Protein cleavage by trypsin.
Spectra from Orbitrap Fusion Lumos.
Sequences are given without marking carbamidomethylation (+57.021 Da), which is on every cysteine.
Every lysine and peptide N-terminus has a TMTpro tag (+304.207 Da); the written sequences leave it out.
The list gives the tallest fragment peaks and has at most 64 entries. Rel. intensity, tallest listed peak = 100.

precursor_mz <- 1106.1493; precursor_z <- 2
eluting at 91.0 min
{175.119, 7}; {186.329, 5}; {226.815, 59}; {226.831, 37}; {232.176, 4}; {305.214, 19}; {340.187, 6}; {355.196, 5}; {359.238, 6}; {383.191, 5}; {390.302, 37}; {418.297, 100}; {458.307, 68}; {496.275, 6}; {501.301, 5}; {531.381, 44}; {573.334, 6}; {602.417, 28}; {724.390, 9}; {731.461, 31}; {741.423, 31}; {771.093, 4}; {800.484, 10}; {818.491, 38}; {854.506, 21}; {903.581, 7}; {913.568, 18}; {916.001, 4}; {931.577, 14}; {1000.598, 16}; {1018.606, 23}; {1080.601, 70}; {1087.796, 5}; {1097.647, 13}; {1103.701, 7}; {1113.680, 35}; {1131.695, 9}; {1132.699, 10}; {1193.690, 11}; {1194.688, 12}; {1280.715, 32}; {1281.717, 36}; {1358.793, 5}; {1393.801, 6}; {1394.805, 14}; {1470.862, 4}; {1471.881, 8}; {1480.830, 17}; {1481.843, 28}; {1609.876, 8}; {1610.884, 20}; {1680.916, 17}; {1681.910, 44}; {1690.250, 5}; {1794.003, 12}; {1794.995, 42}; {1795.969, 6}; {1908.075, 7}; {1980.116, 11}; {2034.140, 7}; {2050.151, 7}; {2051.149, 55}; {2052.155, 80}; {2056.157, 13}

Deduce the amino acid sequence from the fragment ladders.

The precursor has m/z 1106.1493 and charge 2+, which gives a neutral mass of 2210.284 Da.

y ladder (C-terminus first), start = water + proton (19.018):
y1 175.119: +156.101 = R
y3 359.238: +184.119 = a mass that would fit A + L/I
y4 458.307: +99.069 = V
y5 573.334: +115.027 = D
y7 741.423: +168.089 = a mass that would fit A + P
y8 854.506: +113.083 = L/I
y10 1080.601: +226.095 = a mass that would fit E + P
y11 1193.690: +113.089 = L/I
y12 1280.715: +87.025 = S
y13 1393.801: +113.086 = L/I
y14 1480.830: +87.029 = S
y15 1609.876: +129.046 = E
y16 1680.916: +71.040 = A
y17 1794.003: +113.087 = L/I
Remaining mass between the last y ion and MH+: 417.29 = L/I with the terminal +304.21

Reading the b ions from the N-terminus, with a proton (1.007) as the start:
b1 418.297: +417.290 = L/I with the terminal +304.21
b2 531.381: +113.084 = L/I
b3 602.417: +71.036 = A
b4 731.461: +129.044 = E
b5 818.491: +87.030 = S
b6 931.577: +113.086 = L/I
b7 1018.606: +87.029 = S
b8 1131.695: +113.089 = L/I
b ion 1470.862: +339.167 = a stretch that the mass alone does not identify

Result: LLAESLSL{226.095}L{168.089}DV{184.119}R, incomplete where a mass is shown. L = Leu or Ile.

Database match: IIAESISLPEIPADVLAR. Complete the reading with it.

- PE: calculated 226.095, observed 226.095
- PA: calculated 168.090, observed 168.089
- LA: calculated 184.121, observed 184.119
Calculated mass 2210.285 Da; observed 2210.284 Da.

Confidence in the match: very strong
Peaks accounted for:
y1 175.119
cleaved tag 305.214
int LPE 340.187
y3 359.238
int PADV 383.191
a1 390.302
b1 418.297
y4 458.307
int PADVL 496.275
b2 531.381
y5 573.334
b3 602.417
y7-NH3 724.390
b4 731.461
y7 741.423
b5-H2O 800.484
b5 818.491
y8 854.506
a6 903.581
b6-H2O 913.568
b6 931.577
b7-H2O 1000.598
b7 1018.606
y10 1080.601
a8 1103.701
b8-H2O 1113.680
b8 1131.695
b8 iso1 1132.699
y11 1193.690
y11 iso1 1194.688
y12 1280.715
y12 iso1 1281.717
y13 1393.801
b11 1470.862
y14 1480.830
y14 iso1 1481.843
y15 1609.876
y16 1680.916
y17 1794.003